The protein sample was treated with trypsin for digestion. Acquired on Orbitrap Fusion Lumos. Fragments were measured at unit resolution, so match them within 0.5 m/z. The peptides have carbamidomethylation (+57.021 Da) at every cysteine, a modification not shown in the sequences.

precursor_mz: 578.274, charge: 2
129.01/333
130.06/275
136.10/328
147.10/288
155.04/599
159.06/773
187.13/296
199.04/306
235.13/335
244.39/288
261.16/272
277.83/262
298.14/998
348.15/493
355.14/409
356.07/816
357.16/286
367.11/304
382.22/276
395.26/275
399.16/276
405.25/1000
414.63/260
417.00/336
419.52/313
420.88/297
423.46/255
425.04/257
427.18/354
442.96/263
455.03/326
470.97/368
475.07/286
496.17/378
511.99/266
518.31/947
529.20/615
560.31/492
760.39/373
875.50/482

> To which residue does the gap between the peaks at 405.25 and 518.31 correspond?
Between the peaks lies a gap of 113.06, matching leucine or isoleucine (L/I), for which the residue mass is 113.08.

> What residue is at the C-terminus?
Lysine (K)

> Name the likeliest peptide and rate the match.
{"S(+79.97)LDEIIGSNK": "confident, 99%"}

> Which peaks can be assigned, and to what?
405.25 y4, 298.14 b3-H3PO4, 518.31 y5, 529.20 precursor-H3PO4²⁺, 348.15 y3, 875.50 y8, 760.39 y7, 427.18 b4-H3PO4, 147.10 y1, 261.16 y2

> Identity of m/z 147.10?
The peak at m/z 147.10 comes from y1, that is, the last residue (K), charge 1+.

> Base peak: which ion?
Peak m/z 405.25 -> y4: the last 4 residues (GSNK), charge 1+.